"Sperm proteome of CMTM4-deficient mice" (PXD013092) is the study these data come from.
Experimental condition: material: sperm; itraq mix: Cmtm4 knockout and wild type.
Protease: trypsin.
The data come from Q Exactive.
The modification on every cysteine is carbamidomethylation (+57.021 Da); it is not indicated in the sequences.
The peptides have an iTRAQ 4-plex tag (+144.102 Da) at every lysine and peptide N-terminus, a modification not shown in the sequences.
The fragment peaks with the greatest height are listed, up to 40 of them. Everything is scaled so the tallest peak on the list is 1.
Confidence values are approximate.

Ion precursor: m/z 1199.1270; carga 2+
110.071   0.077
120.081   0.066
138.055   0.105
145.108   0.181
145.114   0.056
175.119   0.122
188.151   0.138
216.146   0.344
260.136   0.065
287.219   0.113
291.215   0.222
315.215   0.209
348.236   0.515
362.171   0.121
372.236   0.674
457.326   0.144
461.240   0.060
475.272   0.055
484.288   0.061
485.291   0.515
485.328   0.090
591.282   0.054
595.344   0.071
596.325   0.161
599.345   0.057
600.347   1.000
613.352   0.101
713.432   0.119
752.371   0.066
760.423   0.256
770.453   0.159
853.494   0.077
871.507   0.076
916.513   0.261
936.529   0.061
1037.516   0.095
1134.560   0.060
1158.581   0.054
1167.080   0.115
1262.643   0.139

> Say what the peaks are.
{"291.215": "y1", "348.236": "y2", "485.291": "y3", "613.352": "y4", "760.423": "y5", "916.513": "y7", "1262.643": "y10", "216.146": "b1", "315.215": "b2", "372.236": "b3", "600.347": "b5", "713.432": "b6", "770.453": "b7", "871.507": "b8", "595.344": "y4-H2O", "596.325": "y4-NH3", "1158.581": "y9-NH3", "853.494": "b8-H2O", "188.151": "a1", "287.219": "a2", "110.071": "immonium H", "120.081": "immonium F", "145.108": "intact tag"}

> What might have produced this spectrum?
{"AVGIDLGTTYSCVGVFQHGK": 0.99}